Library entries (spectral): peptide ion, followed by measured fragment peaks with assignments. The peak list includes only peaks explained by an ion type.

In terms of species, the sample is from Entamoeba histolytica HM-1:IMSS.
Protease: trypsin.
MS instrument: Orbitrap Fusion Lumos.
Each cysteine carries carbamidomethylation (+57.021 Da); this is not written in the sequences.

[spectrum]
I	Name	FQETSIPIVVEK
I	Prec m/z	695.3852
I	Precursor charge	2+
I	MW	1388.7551
147.113 (2725) y1
173.129 (296) internal SI-CO
183.149 (1122) internal IP-CO
189.087 (340) internal TS
201.124 (316) internal SI
211.144 (1584) internal IP
213.087 (501) internal ET-H2O
229.118 (361) internal VE
230.114 (318) internal QE-CO
231.098 (327) internal ET
240.098 (297) internal QE-H2O
248.140 (589) a2
258.109 (912) internal QE
258.145 (1301) y2-H2O
259.108 (2695) b2-NH3
276.134 (6738) b2
276.155 (1770) y2
310.212 (2482) internal PIV
341.146 (291) internal QET-H2O
359.157 (360) internal QET
375.224 (2169) y3
388.151 (645) b3-NH3
405.173 (1234) b3
409.281 (1454) internal PIVV
474.292 (2167) y4
506.224 (357) b4
538.324 (1245) internal PIVVE
612.846 (711) y11-H2O(2+)
684.429 (10000) y6
688.329 (310) b6-H2O
797.513 (1074) y7
884.545 (1858) y8
985.592 (2903) y9
1096.626 (995) y10-H2O
How sure: 99%

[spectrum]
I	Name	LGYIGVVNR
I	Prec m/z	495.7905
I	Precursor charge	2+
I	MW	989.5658
112.087 (159) Imm-R-NH3
136.076 (10000) Imm-Y
143.118 (440) a2
158.093 (326) y1-NH3
171.113 (707) b2
175.119 (1927) y1
186.124 (160) internal VN-CO
193.097 (295) internal GY-CO
214.119 (158) internal VN
221.092 (240) internal GY
249.160 (1682) internal YI-CO
272.135 (415) y2-NH3
277.155 (327) internal YI
306.182 (149) a3
329.205 (199) y6(2+)
334.176 (2209) b3
371.204 (230) y3-NH3
388.231 (908) y3
487.299 (795) y4
527.293 (286) y5-NH3
544.320 (9087) y5
640.377 (115) y6-NH3
657.403 (3894) y6
820.466 (1035) y7
877.488 (3030) y8
How sure: 99%